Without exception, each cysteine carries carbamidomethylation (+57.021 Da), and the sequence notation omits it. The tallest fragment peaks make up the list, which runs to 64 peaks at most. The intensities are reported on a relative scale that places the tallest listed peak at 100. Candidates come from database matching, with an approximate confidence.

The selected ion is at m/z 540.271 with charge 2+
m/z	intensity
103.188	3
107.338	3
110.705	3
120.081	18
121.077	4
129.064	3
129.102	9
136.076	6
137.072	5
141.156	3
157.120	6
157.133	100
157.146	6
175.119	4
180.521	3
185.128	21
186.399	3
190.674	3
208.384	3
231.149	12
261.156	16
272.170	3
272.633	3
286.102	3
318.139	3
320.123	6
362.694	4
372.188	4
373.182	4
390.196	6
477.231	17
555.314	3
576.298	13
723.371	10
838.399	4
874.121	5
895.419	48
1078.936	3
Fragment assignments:
F immonium: 120.081
y1-H2O+: 129.102
a2+: 157.133
b2+: 185.128
y2+: 261.156
GDF internal: 320.123
y3-H2O+: 372.188
y3+: 390.196
y4+: 477.231
y5+: 576.298
y6+: 723.371
y7+: 838.399
y8+: 895.419
Hits:
1) AIGDFVSENK (99%)
Modified residues: none | Elemental formula: C47H74N12O17 | Explained intensity: 73% | Bonds covered: 7 of 9 | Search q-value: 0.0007 | Protein match: Protein disulfide-isomerase (LOC112275022, A0A2K1IN50) | Protein positions: 264-273 | Taxon: Physcomitrium patens | Observed mass: 1078.527 Da

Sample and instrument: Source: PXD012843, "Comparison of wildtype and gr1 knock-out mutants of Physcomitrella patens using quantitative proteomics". The sample under study is from Physcomitrium patens. The sample: material: protonema; treatment: high light; time: 1 h; mixed genotypes: wild type background (plastid roGFP2 sensor line) and gr1 knockout. The proteins had been digested by trypsin. How were the spectra acquired? On Q Exactive, using HCD.